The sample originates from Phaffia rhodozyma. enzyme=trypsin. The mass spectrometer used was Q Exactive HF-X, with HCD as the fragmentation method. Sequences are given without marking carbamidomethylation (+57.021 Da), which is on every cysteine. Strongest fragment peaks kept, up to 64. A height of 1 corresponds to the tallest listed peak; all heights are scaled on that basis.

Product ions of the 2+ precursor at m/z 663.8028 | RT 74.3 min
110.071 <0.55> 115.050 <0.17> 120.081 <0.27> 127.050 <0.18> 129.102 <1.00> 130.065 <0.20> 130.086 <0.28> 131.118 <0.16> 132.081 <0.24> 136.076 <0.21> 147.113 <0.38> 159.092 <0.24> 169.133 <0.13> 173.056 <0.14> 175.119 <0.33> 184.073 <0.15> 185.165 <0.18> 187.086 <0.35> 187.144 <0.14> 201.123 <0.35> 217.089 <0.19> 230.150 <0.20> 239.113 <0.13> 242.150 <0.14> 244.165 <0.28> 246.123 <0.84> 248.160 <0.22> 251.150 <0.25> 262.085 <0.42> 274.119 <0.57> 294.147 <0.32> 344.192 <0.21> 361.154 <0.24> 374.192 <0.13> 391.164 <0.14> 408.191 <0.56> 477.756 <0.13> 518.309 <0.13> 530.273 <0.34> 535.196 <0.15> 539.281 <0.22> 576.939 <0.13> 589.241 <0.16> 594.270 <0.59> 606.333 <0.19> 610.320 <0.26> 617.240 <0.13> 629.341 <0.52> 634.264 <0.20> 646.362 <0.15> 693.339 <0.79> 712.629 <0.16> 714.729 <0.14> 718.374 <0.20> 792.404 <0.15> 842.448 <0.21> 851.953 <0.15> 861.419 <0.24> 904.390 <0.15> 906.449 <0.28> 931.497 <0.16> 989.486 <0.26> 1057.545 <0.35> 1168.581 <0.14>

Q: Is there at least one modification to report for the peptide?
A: Yes, the peptide carries oxidation on M3 and oxidation on M9.

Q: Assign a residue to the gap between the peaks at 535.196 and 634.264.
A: A difference of 99.068 is observed; it matches valine (V), residue mass 99.068.

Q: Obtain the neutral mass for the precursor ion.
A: Evaluating 2 × (m/z − 1.00728) gives 1325.591 Da.

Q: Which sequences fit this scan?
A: SWM[Oxidation]NVVWNM[Oxidation]K
Estimated confidence: almost certain, 99%

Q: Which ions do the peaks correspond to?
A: y1 +K = 147.113; y2 +M[Oxidation] = 294.147; y3 +N = 408.191; y4 +W = 594.270; y5 +V = 693.339; y6 +V = 792.404; y7 +N = 906.449; b2 +SW = 274.119; b4 +M[Oxidation]N = 535.196; b5 +V = 634.264; y1-18 = 129.102; y1-17 = 130.086; y2-64 = 230.150; y3-64 = 344.192; y3-17 = 391.164; y4-64 = 530.273; y5-64 = 629.341; y7-64 = 842.448; y8-64 = 989.486; b5-17 = 617.240; a2 = 246.123; internal-M[Oxidation]NV = 361.154; Imm-W = 159.092

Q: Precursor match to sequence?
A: The calculated value is m/z 663.8021, and the resulting error is +1.0 ppm.